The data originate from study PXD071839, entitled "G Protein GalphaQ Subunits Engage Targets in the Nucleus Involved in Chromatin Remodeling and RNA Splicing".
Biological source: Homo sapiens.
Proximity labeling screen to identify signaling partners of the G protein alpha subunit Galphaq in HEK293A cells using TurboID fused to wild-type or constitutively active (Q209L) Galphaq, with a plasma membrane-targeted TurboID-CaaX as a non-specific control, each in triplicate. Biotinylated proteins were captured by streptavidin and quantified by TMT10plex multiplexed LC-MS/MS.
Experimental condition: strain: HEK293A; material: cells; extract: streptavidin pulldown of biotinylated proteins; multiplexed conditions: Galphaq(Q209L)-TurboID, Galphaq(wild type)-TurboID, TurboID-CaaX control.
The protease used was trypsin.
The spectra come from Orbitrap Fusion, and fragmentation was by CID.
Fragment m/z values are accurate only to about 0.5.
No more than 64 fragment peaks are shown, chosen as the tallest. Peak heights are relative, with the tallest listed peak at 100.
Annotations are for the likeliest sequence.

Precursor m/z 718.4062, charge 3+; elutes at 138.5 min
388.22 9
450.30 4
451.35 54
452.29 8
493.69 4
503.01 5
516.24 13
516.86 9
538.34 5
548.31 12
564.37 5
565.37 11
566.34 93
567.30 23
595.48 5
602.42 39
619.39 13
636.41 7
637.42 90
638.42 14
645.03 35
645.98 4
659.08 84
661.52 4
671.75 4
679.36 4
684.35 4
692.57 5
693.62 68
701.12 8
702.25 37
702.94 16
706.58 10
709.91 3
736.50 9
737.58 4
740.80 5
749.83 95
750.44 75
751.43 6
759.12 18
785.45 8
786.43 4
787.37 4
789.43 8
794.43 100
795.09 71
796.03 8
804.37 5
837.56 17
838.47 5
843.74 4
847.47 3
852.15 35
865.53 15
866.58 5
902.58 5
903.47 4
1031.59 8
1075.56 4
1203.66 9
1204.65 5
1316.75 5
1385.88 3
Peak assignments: {"451.35": "y1+", "452.29": "y1+ 13C", "516.24": "b7++", "548.31": "y2-H2O+", "566.34": "y2+", "567.30": "y2+ 13C", "602.42": "b9++", "619.39": "y3-H2O+", "637.42": "y3+", "638.42": "y3+ 13C", "659.08": "b10++", "661.52": "b4+", "693.62": "b11-H2O++", "702.25": "b11++", "749.83": "b12-H2O++", "750.44": "y4+", "751.43": "y4+ 13C", "759.12": "b12++", "785.45": "b13-H2O++", "789.43": "b5+", "794.43": "b13++", "837.56": "y5+", "838.47": "y5+ 13C", "852.15": "b14++", "902.58": "b6+", "903.47": "b6+ 13C", "1031.59": "b7+", "1203.66": "b9+", "1204.65": "b9+ 13C", "1316.75": "b10+"}
Possible sequences:
1. [+304.2071]-LDGAQLEGDLSLADK[+304.2071] | 99%
Modified residues: a TMTpro tag on the N-terminus and a TMTpro tag on K15; Formula: C81[13C]14H159N19[15N]4O32; Theoretical neutral mass: 2152.1873 Da; Precursor error: +4.4 ppm; Explained intensity: 76%; Bonds covered: 10 of 14; Protein: Protein AHNAK2 (AHNAK2, Q8IVF2); Location: 1635-1649; Residues the ladder does not order: L1-A4, G8-D9